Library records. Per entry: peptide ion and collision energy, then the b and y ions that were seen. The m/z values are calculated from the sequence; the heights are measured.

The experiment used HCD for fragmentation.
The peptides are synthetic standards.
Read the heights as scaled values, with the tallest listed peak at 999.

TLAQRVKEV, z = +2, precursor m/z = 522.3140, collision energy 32
118.086   26 (y1) / 215.139   306 (b2) / 247.129   27 (y2) / 285.672   4 (b5^2+) / 286.176   36 (b3) /
335.206   4 (b6^2+) / 375.224   51 (y3) / 379.730   9 (y6^2+) / 399.253   33 (b7^2+) / 414.235   9 (b4) /
415.248   150 (y7^2+) / 463.775   341 (b8^2+) / 471.790   122 (y8^2+) / 474.292   16 (y4) / 570.336   76 (b5) /
630.393   62 (y5) / 669.404   74 (b6) / 758.452   177 (y6) / 797.499   236 (b7) / 829.489   999 (y7) /
926.542   25 (b8) / 942.573   45 (y8)

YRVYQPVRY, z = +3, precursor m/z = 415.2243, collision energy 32
182.081   18 (y1) / 267.655   91 (y4^2+) / 291.655   9 (b4^2+) / 320.172   307 (b2) / 338.182   106 (y2) /
355.685   5 (b5^2+) / 419.240   284 (b3) / 437.251   153 (y3) / 534.303   999 (y4) / 540.801   12 (y8^2+) /
582.303   355 (b4) / 662.362   20 (y5) / 710.362   64 (b5)

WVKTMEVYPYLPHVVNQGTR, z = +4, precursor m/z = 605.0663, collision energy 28
286.155   21 (b2) / 333.188   7 (y3) / 374.212   90 (y10^3+) / 388.194   35 (b6^2+) / 437.728   49 (b7^2+) /
455.746   41 (y8^2+) / 460.918   310 (y12^3+) / 461.247   282 (y4) / 504.273   253 (y9^2+) / 515.272   87 (y13^3+) /
519.260   16 (b8^2+) / 560.815   99 (y10^2+) / 575.290   46 (y5) / 591.309   22 (y15^3+) / 642.346   85 (y11^2+) /
646.338   12 (b5) / 674.358   70 (y6) / 690.873   999 (y12^2+) / 711.370   29 (y18^3+) / 744.393   12 (y19^3+) /
748.382   9 (b19^3+) / 772.404   146 (y13^2+) / 773.426   101 (y7) / 775.381   114 (b6) / 821.939   20 (y14^2+) /
822.916   19 (b13^2+) / 874.449   265 (b7) / 886.460   12 (y15^2+) / 910.485   19 (y8) / 1007.538   187 (y9) /
1037.512   27 (b8) / 1120.622   13 (y10)

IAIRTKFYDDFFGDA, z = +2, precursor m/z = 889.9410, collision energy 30
185.128   254 (b2) / 205.082   266 (y2) / 262.103   126 (y3) / 298.213   25 (b3) / 409.172   379 (y4) /
454.314   244 (b4) / 497.298   45 (b8^2+) / 554.811   409 (b9^2+) / 555.361   75 (b5) / 556.240   138 (y5) /
612.325   559 (b10^2+) / 671.267   33 (y6) / 683.456   461 (b6) / 685.859   718 (b11^2+) / 759.393   300 (b12^2+) /
787.904   119 (b13^2+) / 797.880   30 (y13^2+) / 830.525   378 (b7) / 833.399   39 (y14^2+) / 845.417   999 (b14^2+) /
949.357   39 (y8) / 993.588   277 (b8) / 1108.615   411 (b9) / 1223.642   687 (b10) / 1370.710   341 (b11) /
1481.670   27 (y12) / 1574.800   30 (b13)

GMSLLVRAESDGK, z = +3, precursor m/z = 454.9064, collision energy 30
147.113   131 (y1) / 189.069   132 (b2) / 204.134   468 (y2) / 276.101   41 (b3) / 319.161   19 (y3) /
381.691   20 (y7^2+) / 406.193   59 (y4) / 431.225   143 (y8^2+) / 487.767   364 (y9^2+) / 544.309   187 (y10^2+) /
587.825   999 (y11^2+) / 606.273   42 (y6) / 653.345   12 (y12^2+) / 762.374   39 (y7) / 861.442   68 (y8) /
974.527   89 (y9)